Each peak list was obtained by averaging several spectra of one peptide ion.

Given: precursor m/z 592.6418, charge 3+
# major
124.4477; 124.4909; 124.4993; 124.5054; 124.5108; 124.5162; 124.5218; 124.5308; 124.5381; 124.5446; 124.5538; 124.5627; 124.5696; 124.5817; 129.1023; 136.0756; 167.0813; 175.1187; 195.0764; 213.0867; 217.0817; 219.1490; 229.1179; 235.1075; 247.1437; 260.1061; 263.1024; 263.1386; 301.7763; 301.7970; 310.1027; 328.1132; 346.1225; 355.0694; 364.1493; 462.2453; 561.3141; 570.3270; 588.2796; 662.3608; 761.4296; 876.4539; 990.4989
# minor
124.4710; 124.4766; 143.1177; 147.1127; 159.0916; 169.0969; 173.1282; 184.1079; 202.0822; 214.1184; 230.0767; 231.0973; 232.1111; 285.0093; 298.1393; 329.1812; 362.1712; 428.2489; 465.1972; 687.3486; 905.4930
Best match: MQSAGIVVNDVTVTWR [confident]
Modified residues: none
Monoisotopic mass: 1774.9036 Da
Explained intensity: 21%
Cleavages seen: 10 of 15
Ions assigned: 159.09 -> immonium W, 175.12 -> y1+, 232.11 -> a2+, 260.11 -> b2+, 329.18 -> internal SAGI, 462.25 -> y3+, 561.31 -> y4+, 588.28 -> b6+, 662.36 -> y5+, 687.35 -> b7+, 761.43 -> y6+, 876.45 -> y7+, 990.50 -> y8+

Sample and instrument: The sample is from Escherichia coli. Fragmentation | HCD.